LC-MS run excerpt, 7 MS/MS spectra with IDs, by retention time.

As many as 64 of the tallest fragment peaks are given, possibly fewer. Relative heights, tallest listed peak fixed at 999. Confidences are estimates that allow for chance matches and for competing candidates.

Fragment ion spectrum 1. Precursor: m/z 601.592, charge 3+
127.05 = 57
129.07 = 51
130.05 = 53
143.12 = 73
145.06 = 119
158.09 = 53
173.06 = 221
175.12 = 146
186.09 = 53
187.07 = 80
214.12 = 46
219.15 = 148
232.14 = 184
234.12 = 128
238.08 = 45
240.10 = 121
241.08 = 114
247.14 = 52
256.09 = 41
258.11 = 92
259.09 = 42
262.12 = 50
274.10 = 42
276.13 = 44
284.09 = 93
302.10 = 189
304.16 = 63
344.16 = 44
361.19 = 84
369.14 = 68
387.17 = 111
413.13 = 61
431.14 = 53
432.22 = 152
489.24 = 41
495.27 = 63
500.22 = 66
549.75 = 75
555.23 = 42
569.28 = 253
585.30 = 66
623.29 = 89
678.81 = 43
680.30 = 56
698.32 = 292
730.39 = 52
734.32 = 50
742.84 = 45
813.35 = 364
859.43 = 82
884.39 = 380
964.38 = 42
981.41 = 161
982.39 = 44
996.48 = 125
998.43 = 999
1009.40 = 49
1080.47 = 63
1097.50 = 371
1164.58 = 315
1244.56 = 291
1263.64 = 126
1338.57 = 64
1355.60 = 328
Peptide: DGEEQFVNADEHQER (confidence 0.99)
Formula: C73H107N23O31; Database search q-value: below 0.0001; Order taken from the database: D1-G2
Fragment assignments: y8 998.43 | y7 884.39 | y9 1097.50 | y6 813.35 | y11-NH3 1355.60 | y5 698.32 | y10 1244.56 | y4 569.28 | b2 173.06 | b3 302.10 | y8-NH3 981.41 | y3 432.22 | internal FV-CO 219.15 | y1 175.12 | internal EQ-H2O 240.10 | a2 145.06 | b3-H2O 284.09 | internal EQ 258.11 | internal FVN 361.19 | internal GE 187.07 | y9-NH3 1080.47 | y2 304.16 | b4-H2O 413.13 | y1-NH3 158.09 | b4 431.14 | internal NA 186.09 | internal FV 247.14 | internal VN 214.12 | y4-H2O^2+ 276.13 | a3 274.10 | internal QFVN 489.24

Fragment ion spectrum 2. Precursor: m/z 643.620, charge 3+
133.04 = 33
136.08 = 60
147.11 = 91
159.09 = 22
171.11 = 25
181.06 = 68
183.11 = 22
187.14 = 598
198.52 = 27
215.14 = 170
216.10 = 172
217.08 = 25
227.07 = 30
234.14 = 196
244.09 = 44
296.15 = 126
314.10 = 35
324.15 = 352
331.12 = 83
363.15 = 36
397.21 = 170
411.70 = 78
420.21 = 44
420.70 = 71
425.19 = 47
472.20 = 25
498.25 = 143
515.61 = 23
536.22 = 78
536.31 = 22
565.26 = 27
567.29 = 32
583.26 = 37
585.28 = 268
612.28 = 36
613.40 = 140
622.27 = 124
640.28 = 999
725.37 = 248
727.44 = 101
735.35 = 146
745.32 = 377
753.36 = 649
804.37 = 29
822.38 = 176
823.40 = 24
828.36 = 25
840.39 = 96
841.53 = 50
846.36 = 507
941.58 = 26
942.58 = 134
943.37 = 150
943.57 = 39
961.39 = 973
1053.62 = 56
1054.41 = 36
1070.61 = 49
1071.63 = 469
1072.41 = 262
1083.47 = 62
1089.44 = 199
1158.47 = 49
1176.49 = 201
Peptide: HWTTGGLSQDTC[Carbamidomethyl]STYSK (confidence 0.99)
Formula: C81H121N23O30S; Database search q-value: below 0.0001; Order taken from the database: H1-W2, T4-G5
Fragment assignments: b6 640.28 | y8 961.39 | b7 753.36 | y7 846.36 | y6 745.32 | b2 324.15 | y5 585.28 | y9-NH3 1072.41 | a7 725.37 | y10 1176.49 | y9 1089.44 | y2 234.14 | b8-H2O 822.38 | internal SQ 216.10 | y3 397.21 | y8-H2O 943.37 | b7-H2O 735.35 | y4 498.25 | a2 296.15 | b6-H2O 622.27 | b8 840.39 | y1 147.11 | y9-H2O^2+ 536.22 | b8-H2O^2+ 411.70 | b8^2+ 420.70 | b10 1083.47 | Imm-Y 136.08 | y10-H2O 1158.47 | b3 425.19 | internal QD 244.09 | b5 583.26 | Imm-C(cam) 133.04 | b5-H2O 565.26 | y7-H2O 828.36 | internal DT 217.08 | internal GL 171.11 | y8-H2O^2+ 472.20 | Imm-W 159.09
Further peaks fit a co-eluting peptide: TIETLNPAAVKK, 2+, precursor 642.88. Ions: b2 215.14 | y6 613.40 | y7 727.44 | y9 941.58 | y10 1070.61

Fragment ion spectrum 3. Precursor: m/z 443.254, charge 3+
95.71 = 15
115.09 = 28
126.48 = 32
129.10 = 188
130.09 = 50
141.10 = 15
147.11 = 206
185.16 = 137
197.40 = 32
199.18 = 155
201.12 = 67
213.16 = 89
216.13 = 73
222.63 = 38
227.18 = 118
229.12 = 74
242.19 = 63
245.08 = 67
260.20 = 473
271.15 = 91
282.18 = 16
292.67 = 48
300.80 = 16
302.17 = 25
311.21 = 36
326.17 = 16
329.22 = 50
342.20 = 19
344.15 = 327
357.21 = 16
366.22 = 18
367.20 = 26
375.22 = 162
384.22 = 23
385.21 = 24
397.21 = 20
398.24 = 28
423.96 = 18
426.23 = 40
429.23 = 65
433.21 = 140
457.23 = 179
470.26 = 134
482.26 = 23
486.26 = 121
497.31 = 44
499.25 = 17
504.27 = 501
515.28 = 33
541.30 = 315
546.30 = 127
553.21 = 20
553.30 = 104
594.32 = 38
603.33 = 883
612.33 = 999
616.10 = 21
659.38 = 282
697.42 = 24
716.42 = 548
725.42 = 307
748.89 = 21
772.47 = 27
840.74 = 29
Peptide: SKIDPALVEDIK (confidence 0.99)
Formula: C59H102N14O20; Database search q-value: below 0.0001; Order taken from the database: S1-K2
Fragment assignments: b6 612.33 | y5 603.33 | y6 716.42 | y4 504.27 | y2 260.20 | internal VED 344.15 | b5 541.30 | b7 725.42 | y1 147.11 | y1-H2O 129.10 | internal LVED 457.23 | y3 375.22 | internal LV-CO 185.16 | y4-H2O 486.26 | b5^2+ 271.15 | internal LV 213.16 | internal ID 229.12 | b2 216.13 | internal ED 245.08 | internal ID-CO 201.12 | y2-H2O 242.19 | y1-NH3 130.09 | b3 329.22 | b4-H2O 426.23 | b6-H2O 594.32 | b4^2+ 222.63 | b3-H2O 311.21 | y5^2+ 302.17 | a7 697.42 | internal IDPA 397.21 | internal LVE 342.20 | y3-H2O 357.21 | internal PAL 282.18 | internal IDP 326.17

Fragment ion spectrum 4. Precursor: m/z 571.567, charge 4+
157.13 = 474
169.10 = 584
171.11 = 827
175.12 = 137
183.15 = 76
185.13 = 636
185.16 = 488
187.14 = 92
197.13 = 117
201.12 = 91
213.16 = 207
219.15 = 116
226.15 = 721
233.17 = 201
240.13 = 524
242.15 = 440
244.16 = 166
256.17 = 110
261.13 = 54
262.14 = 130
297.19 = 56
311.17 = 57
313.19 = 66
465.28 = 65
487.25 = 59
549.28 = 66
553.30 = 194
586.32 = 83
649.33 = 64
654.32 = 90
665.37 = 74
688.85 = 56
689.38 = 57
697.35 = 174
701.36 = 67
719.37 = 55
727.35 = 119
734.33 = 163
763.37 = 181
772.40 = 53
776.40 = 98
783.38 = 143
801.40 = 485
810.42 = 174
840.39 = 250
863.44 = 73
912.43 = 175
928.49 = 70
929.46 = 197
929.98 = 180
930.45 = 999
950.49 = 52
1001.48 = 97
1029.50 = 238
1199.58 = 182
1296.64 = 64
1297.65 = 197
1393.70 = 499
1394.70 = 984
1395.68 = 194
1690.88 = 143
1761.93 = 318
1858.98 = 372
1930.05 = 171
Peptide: GLALAPAAPKPPPTAETFYKDK (confidence 0.90)
Formula: C107H167N25O30; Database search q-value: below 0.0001; Order taken from the database: G1-L2, L4-K10, P13-T14, T17-F18, Y19-K20, D21-K22
Fragment assignments: y7 930.45 | b2 171.11 | internal APA 240.13 | y12 1393.70 | y6 801.40 | b3 242.15 | y4 553.30 | y10 1199.58 | y7-H2O 912.43 | y12^2+ 697.35 | y2 262.14 | internal ALA 256.17 | y8 1001.48 | internal PAAPK 465.28 | y11 1296.64 | internal APAA 311.17 | y12-NH3^2+ 688.85 | internal APK 297.19

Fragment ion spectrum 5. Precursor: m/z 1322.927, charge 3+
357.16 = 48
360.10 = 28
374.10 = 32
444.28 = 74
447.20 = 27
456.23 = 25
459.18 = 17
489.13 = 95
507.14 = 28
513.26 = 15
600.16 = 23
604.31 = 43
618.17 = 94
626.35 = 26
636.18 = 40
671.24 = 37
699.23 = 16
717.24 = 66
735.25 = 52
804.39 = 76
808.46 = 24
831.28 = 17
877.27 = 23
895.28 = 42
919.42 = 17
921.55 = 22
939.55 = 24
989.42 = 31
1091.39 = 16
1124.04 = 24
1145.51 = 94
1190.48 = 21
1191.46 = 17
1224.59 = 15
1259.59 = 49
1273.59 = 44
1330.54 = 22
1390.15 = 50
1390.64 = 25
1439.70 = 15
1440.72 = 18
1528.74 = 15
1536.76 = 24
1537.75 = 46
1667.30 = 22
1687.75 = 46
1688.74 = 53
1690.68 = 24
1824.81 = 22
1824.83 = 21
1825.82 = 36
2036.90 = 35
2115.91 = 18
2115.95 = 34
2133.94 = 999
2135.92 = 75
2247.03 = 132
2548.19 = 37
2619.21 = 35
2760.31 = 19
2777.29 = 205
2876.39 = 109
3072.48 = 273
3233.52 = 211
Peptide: EM[Oxidation]DDEVC[Carbamidomethyl]PVVGTATTVLPPDHPSTEGAPEDAEC[Carbamidomethyl]PVTK (confidence 0.99)
Formula: C165H260N42O65S3; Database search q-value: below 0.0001; Order taken from the database: E1-D4, P8-V9, G11-T12, T14-V16, P19-D20, P22-A27, P28-E29, A31-E32, P34-K37
Fragment assignments: y20 2133.94 | y30 3072.48 | y27 2777.29 | y21 2247.03 | y28 2876.39 | b4-H2O 489.13 | y10 1145.51 | b5-H2O 618.17 | y7 804.39 | y4 444.28 | b6-H2O 717.24 | b6 735.25 | internal VC[Carbamidomethyl]P 357.16 | y16 1687.75 | y5 604.31 | b7 895.28 | b5 636.18 | y24 2548.19 | y17 13C 1825.82 | y19 2036.90 | y25 2619.21 | b3-H2O 374.10 | internal DDE 360.10 | b4 507.14 | internal PPDH 447.20 | internal VC[Carbamidomethyl]PV 456.23 | y30^2+ 1536.76 | b7-H2O 877.27 | b12-H2O 1330.54 | y17 1824.81 | b10 1190.48 | y20-H2O 2115.91 | y8 919.42 | b7-CH4SO 831.28 | internal DDEV 459.18 | b9 1091.39

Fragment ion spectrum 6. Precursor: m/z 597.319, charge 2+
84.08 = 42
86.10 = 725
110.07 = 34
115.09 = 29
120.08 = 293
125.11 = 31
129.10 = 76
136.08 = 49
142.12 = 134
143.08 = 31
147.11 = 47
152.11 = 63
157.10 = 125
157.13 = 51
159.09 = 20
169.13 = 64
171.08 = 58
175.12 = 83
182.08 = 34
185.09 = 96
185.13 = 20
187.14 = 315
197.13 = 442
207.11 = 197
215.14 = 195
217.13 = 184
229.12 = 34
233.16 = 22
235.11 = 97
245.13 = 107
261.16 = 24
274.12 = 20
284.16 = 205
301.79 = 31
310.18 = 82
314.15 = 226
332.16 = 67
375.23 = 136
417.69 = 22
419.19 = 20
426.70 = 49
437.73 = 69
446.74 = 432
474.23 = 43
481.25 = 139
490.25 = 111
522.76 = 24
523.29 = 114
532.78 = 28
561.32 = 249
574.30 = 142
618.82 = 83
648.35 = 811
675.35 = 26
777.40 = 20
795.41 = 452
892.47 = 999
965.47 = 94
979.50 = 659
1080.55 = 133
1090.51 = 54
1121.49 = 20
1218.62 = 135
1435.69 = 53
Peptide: LTSPFSWLSR (confidence 0.99)
Formula: C56H84N14O15; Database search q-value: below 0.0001; Order taken from the database: L8-S9
Fragment assignments: y7 892.47 | y5 648.35 | Imm-L/I 86.10 | y8 979.50 | y6 795.41 | b2-H2O 197.13 | y7^2+ 446.74 | a2 187.14 | Imm-F 120.08 | y4 561.32 | internal SPF-H2O 314.15 | b3-H2O 284.16 | internal FS-CO 207.11 | b2 215.14 | internal PF-CO 217.13 | y8-H2O^2+ 481.25 | y3 375.23 | y9 1080.55 | internal SP-CO 157.10 | y8^2+ 490.25 | internal PF 245.13 | internal FS 235.11 | internal SP 185.09 | y1 175.12 | y7-H2O^2+ 437.73 | internal SPF 332.16 | internal SWLS 474.23 | internal SPFS 419.19 | Imm-W 159.09 | internal SW 274.12 | y6-H2O 777.40

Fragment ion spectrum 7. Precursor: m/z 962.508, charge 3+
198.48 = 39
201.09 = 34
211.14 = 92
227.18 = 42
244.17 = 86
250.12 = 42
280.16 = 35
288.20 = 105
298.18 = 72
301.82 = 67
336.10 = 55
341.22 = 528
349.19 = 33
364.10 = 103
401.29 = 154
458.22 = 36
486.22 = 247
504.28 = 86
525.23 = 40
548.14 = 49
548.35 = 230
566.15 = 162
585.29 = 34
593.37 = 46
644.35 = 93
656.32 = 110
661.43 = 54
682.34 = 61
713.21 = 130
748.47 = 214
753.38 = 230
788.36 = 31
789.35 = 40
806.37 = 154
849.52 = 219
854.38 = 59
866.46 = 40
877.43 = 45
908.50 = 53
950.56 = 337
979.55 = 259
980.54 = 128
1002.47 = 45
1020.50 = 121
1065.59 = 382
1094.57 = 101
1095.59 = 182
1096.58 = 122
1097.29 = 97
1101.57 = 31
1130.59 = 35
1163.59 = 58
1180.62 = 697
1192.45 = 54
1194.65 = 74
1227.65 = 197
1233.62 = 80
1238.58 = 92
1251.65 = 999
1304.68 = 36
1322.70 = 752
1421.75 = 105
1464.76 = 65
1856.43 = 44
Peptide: LLPLSSPEAAPSTAEVAADDTTSLFLLR (confidence 0.99)
Formula: C128H209N31O44; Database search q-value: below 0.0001; Order taken from the database: P3-A9, P11-E15, L27-R28
Fragment assignments: y11 1251.65 | y12 1322.70 | y10 1180.62 | y9 1065.59 | y8 950.56 | b10 979.55 | internal PSTAE 486.22 | y4 548.35 | y7 849.52 | y6 748.47 | y3 401.29 | y2 288.20 | y13 1421.75 | internal LP 211.14 | internal PLS 298.18 | b15 1464.76 | y10-NH3 1163.59 | y5 661.43 | b9 908.50 | b6-H2O 593.37 | b2 227.18 | y12-H2O 1304.68 | internal PLS-H2O 280.16 | internal EA 201.09 | internal PSTAEV 585.29

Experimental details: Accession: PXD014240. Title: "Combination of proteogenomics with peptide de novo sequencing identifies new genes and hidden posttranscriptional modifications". Biological source: Sordaria macrospora. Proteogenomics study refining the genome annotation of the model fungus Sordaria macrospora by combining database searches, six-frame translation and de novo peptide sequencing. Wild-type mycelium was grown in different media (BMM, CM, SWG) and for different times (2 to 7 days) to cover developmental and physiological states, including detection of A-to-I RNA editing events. Sample conditions: strain: R19027 (wild type); genotype: wild type; genome: PRJNA391581; material: mycelium; time: 7 days; medium: BMM liquid medium; method: trypsin digestion, pH 8. Digestion: trypsin.